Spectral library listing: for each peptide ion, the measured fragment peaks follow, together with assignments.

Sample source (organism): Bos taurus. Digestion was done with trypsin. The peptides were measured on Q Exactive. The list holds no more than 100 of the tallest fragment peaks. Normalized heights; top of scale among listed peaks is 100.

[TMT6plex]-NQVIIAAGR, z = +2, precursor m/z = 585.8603
101.07 ... 6 (immonium Q)
102.05 ... 8
110.07 ... 43
112.09 ... 15 (immonium R-NH3)
115.09 ... 8
116.07 ... 5
120.08 ... 15
133.04 ... 9
136.08 ... 21
141.10 ... 2
143.12 ... 2
155.13 ... 2
158.09 ... 19 (y1-NH3)
159.09 ... 2
172.11 ... 3
173.15 ... 7
175.12 ... 46 (y1)
175.16 ... 5
176.16 ... 8
186.15 ... 6
188.16 ... 8
201.12 ... 3
215.11 ... 9 (y2-NH3)
227.18 ... 3
229.17 ... 2
230.17 ... 100 (intact tag)
232.14 ... 7 (y2)
243.11 ... 2
248.18 ... 47
273.21 ... 3
286.15 ... 6 (y3-NH3)
286.18 ... 4
303.18 ... 4 (y3)
316.22 ... 6 (a1)
342.17 ... 2
342.72 ... 8
343.26 ... 4
344.21 ... 13 (b1)
344.25 ... 3
344.74 ... 2
345.19 ... 3
357.19 ... 5 (y4-NH3)
358.74 ... 8
361.24 ... 3
374.22 ... 5 (y4)
376.27 ... 26
402.22 ... 3
415.74 ... 2
418.28 ... 3
430.29 ... 3
432.27 ... 8
433.30 ... 4
444.28 ... 7 (a2)
447.31 ... 7
461.74 ... 6
471.74 ... 4
472.27 ... 21 (b2)
473.33 ... 25
487.30 ... 7 (y5)
527.31 ... 4
543.34 ... 6 (a3)
547.34 ... 8
549.83 ... 3
565.20 ... 2
565.67 ... 2
569.35 ... 3
571.34 ... 25 (b3)
573.34 ... 2
576.85 ... 4 (precursor-H2O++)
577.35 ... 14 (precursor-NH3++)
580.33 ... 3
591.36 ... 3
600.38 ... 10 (y6)
626.37 ... 3
627.40 ... 4
656.42 ... 3 (a4)
678.40 ... 2
684.42 ... 26 (b4)
691.37 ... 2
699.45 ... 8 (y7)
755.43 ... 2
762.43 ... 4
763.46 ... 3
797.51 ... 12 (b5)
798.45 ... 3
798.95 ... 4
799.45 ... 6
799.94 ... 9
800.44 ... 11
827.51 ... 7 (y8)
868.55 ... 7 (b6)
939.58 ... 3 (b7)
941.56 ... 9
942.54 ... 3
995.56 ... 4
996.58 ... 3
997.57 ... 3
999.57 ... 3
1012.59 ... 14
1013.59 ... 32
Match probability: 99%

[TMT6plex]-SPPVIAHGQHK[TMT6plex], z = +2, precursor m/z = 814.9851
110.07 ... 24 (immonium H)
111.16 ... 10
116.41 ... 10
138.05 ... 23
144.26 ... 10
170.26 ... 9
175.12 ... 11
230.17 ... 100 (intact tag)
248.18 ... 28
269.07 ... 11
289.21 ... 21 (a1)
294.18 ... 11 (PPV internal)
299.19 ... 12
317.20 ... 62 (b1)
376.27 ... 39 (y1)
407.27 ... 11 (PPVI internal)
513.33 ... 20 (y2)
583.12 ... 13
610.37 ... 21 (b4)
637.38 ... 11
656.89 ... 79 (y10++)
698.41 ... 44 (y4)
722.79 ... 12
723.47 ... 13 (b5)
835.47 ... 35 (y5)
837.11 ... 14
897.67 ... 12
906.51 ... 26 (y6)
937.49 ... 18
988.56 ... 14 (b8)
1312.75 ... 38 (y10)
1473.81 ... 16
Match probability: 99%